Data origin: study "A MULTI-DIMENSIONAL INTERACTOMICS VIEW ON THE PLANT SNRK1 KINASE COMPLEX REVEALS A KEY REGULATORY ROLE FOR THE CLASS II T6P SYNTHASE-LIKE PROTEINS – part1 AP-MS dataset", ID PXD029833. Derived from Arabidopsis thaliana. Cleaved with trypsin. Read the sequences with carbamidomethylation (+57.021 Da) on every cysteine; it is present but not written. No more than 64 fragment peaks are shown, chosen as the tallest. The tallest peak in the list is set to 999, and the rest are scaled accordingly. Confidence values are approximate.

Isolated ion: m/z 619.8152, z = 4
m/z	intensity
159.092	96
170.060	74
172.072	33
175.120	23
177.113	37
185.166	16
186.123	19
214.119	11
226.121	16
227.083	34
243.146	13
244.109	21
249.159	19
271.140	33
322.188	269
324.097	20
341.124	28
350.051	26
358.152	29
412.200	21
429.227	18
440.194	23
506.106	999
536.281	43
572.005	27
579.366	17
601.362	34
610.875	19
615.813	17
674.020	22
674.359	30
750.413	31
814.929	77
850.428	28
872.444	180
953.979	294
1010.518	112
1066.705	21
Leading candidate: WGNVLYDEFVRPVEHVVDFR 0.99
Molecular formula: C116H166N30O31
Matched intensity: 49%
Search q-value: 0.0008
Residues the ladder does not order: W1-G2, F9-V16, V17-D18
Fragment matches: 159.092 imm W | 172.072 internal GN | 175.120 y1 | 186.123 internal NV-28 | 214.119 internal NV | 244.109 b2 | 271.140 internal GNV | 322.188 y2 | 341.124 b3-17 | 358.152 b3 | 440.194 b4-17 | 536.281 y4 | 674.020 y16^3 | 674.359 y16^3 iso1 | 750.413 y12^2 | 814.929 y13^2 | 872.444 y14^2 | 953.979 y15^2 | 1010.518 y16^2